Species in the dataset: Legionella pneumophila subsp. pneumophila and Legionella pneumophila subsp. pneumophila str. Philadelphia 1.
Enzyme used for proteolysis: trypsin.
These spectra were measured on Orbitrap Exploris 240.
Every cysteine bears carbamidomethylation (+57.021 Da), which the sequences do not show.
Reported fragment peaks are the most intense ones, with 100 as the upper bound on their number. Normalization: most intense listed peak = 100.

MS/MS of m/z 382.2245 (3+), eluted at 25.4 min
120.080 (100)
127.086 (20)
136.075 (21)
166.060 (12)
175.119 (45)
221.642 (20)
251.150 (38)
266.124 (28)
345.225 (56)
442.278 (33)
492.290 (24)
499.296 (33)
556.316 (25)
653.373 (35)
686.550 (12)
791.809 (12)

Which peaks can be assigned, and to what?
y1+ = 175.119 | y3+ = 345.225 | y4+ = 442.278 | y4++ = 221.642 | y5+ = 499.296 | y6+ = 556.316 | y7+ = 653.373 | b4+ = 492.290 | LH internal = 251.150 | HQ internal = 266.124

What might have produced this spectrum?
1. LLHQPGGPGIR: 99%

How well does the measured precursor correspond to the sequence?
Theory gives m/z 382.2244; the error is then +0.3 ppm.

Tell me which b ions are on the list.
b4.